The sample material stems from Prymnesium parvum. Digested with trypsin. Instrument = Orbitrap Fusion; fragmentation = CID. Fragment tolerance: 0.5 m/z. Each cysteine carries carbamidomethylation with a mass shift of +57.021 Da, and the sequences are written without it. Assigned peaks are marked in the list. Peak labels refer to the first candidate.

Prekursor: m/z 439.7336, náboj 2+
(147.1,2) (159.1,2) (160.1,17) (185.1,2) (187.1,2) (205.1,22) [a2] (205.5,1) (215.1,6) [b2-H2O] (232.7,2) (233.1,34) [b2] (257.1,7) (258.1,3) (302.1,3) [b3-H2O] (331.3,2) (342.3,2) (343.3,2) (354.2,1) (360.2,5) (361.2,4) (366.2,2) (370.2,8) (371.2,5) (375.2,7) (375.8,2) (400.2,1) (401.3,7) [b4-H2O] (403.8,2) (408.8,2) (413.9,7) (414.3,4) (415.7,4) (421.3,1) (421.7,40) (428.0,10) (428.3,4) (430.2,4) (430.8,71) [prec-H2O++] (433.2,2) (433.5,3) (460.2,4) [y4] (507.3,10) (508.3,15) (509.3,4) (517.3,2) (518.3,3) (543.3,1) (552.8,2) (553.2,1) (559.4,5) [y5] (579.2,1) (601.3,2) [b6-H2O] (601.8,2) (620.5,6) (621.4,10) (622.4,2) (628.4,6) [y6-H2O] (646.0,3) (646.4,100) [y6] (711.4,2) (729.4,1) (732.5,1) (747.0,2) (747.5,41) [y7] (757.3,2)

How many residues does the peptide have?
Number of residues: 8.

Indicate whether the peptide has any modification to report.
None.

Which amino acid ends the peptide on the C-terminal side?
Lysine, i.e. K.

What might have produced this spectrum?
{"MTSVEALK": "99%"}

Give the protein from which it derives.
Protein kinase domain-containing protein (AB1Y20_011543, A0AB34IJG1), residues 268 to 275.

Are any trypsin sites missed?
Count: 0.

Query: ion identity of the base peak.
At m/z 646.4: y6, corresponding to the last 6 residues (SVEALK), charge 1+.

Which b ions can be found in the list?
b2.